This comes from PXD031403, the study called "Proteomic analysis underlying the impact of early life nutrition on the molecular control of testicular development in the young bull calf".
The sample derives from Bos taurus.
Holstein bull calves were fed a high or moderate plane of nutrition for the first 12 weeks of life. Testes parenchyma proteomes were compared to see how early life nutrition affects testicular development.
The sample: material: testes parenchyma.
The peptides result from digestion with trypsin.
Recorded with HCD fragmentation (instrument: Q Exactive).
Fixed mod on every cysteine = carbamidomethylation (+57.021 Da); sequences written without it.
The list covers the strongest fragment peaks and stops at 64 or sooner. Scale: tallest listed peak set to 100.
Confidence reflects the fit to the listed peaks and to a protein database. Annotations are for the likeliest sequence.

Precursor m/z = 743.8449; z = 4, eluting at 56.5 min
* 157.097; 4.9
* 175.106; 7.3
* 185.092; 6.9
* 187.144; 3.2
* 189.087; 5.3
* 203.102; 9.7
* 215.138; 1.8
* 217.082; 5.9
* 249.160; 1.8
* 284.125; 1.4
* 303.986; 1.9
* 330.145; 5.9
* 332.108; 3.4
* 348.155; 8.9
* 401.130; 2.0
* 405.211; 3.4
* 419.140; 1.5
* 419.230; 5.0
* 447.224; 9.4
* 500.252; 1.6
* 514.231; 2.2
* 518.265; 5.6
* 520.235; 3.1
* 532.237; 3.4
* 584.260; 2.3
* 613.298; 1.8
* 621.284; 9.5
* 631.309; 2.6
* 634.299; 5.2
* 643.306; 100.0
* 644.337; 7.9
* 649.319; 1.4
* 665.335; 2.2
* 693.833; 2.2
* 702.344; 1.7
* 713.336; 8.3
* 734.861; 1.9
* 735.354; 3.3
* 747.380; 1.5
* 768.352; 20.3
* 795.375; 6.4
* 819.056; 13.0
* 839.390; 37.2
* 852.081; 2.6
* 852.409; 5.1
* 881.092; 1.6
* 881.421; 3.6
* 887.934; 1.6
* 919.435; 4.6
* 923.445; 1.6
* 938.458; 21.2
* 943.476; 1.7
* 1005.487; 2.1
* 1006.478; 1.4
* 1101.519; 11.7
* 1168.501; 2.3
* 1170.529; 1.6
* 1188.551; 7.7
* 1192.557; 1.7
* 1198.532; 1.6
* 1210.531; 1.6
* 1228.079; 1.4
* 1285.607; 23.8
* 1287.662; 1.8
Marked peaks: {"1005.487": "y(8)", "1287.662": "y(11) +PGK", "644.337": "y(11)++", "852.409": "y(15)++", "887.934": "y(16)++ +A", "923.445": "y(17)++ +A", "1192.557": "y(23)++", "795.375": "y(23)+++", "1228.079": "y(24)++ +A", "819.056": "y(24)+++", "852.081": "y(25)+++ +V", "881.092": "y(26)+++ +S", "919.435": "y(27)+++ +D", "217.082": "b(2) +SE", "332.108": "b(3) +D", "419.140": "b(4) +S", "401.130": "b(4)-H2O", "189.087": "a(2)", "881.421": "y(26)+++ iso1"}
Proposed peptide: SEDSVAGSGAEHAASEAEPGKEESWVSIR (90%)
Modified residues: none
Theoretical neutral mass: 2971.3432 Da
Share of listed intensity explained: 17%
Bonds covered: 10 of 28
From protein: A-kinase anchoring protein 12 (AKAP12, A0A3Q1MSB2)
Taxon: Bos taurus
Neutral mass: 2971.350 Da